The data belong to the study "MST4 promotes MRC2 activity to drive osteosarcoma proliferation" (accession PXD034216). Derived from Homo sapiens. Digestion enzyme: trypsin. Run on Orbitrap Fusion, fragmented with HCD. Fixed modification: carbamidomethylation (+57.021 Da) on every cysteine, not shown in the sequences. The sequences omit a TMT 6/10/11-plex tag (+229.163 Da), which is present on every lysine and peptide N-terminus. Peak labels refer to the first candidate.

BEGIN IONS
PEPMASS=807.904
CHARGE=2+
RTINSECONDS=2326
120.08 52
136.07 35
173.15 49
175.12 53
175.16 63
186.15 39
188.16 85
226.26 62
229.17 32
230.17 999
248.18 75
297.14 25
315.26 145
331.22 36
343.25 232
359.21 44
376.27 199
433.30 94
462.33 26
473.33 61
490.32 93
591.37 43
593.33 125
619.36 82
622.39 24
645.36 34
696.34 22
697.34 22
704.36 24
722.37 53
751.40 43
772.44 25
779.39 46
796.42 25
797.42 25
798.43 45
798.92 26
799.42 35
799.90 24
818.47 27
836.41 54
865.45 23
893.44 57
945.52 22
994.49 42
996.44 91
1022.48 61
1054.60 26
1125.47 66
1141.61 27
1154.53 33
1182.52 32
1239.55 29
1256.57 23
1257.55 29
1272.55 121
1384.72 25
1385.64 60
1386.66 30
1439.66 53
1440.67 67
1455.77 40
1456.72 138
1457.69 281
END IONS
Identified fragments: 376.27 -> y(1), 433.30 -> y(2), 593.33 -> y(3), 722.37 -> y(4), 836.41 -> y(5), 996.44 -> y(6), 1272.55 -> y(8), 343.25 -> b(1), 490.32 -> b(2), 619.36 -> b(3), 779.39 -> b(4), 893.44 -> b(5), 1022.48 -> b(6), 1182.52 -> b(7), 704.36 -> y(4)-H2O, 315.26 -> a(1), 462.33 -> a(2), 591.37 -> a(3), 751.40 -> a(4), 865.45 -> a(5), 994.49 -> a(6), 120.08 -> imm(F), 230.17 -> intact tag
Interpretation: LFECNECGK
Reliability: confident
Molecular formula: C63[13C]8H113N15[15N]2O21S2; Share of listed intensity explained: 58%; Cleavages seen: 8 of 8; From protein: Zinc finger protein OZF (ZNF146, Q15072); Position in protein: 71-79; Protein's organism: Homo sapiens; Measured neutral mass: 1613.793 Da